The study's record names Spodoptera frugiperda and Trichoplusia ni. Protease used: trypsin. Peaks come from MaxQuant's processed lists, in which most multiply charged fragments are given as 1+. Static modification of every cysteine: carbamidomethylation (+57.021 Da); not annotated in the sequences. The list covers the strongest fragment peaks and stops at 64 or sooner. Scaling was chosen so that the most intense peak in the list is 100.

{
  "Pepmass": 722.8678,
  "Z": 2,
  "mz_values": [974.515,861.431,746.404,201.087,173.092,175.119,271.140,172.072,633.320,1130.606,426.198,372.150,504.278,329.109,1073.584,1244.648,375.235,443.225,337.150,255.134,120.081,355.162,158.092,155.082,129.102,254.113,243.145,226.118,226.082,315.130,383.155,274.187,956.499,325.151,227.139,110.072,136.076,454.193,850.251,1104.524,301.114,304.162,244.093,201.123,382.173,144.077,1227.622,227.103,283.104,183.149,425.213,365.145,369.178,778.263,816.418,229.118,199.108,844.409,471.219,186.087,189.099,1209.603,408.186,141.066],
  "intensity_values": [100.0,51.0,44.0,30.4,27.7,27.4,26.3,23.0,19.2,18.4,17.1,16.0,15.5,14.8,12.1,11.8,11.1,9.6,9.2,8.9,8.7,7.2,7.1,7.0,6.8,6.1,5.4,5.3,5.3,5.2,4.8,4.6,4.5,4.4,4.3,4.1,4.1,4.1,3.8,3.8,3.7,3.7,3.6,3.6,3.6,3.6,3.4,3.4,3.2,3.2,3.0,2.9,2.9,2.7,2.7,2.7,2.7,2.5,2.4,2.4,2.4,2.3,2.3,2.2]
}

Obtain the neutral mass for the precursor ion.
Multiplying (m/z − 1.00728) by 2 gives a neutral mass of 1443.721 Da.

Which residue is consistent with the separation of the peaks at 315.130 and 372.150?
Gap: 57.020 | Match: glycine (G) | Residue mass: 57.021

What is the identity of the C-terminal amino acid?
R = arginine.

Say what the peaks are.
y1 (175.119) | y2 (274.187) | y3 (375.235) | y4 (504.278) | y5 (633.320) | y6 (746.404) | y7 (861.431) | y8 (974.515) | y9 (1073.584) | y10 (1130.606) | y11 (1244.648) | b2 (201.087) | b3 (315.130) | b4 (372.150) | b5 (471.219) | y1-NH3 (158.092) | y7-NH3 (844.409) | y8-H2O (956.499) | y11-NH3 (1227.622) | b5-NH3 (454.193) | a2 (173.092) | a5 (443.225) | internal NG-CO (144.077) | internal NG (172.072) | internal TV (201.123) | internal EN-H2O (226.082) | internal LD (229.118) | internal EN (244.093) | internal NGV (271.140) | internal ENG-H2O (283.104) | internal ENG (301.114)

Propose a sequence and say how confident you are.
1. AENGVLDIEETVR (confidence 99%)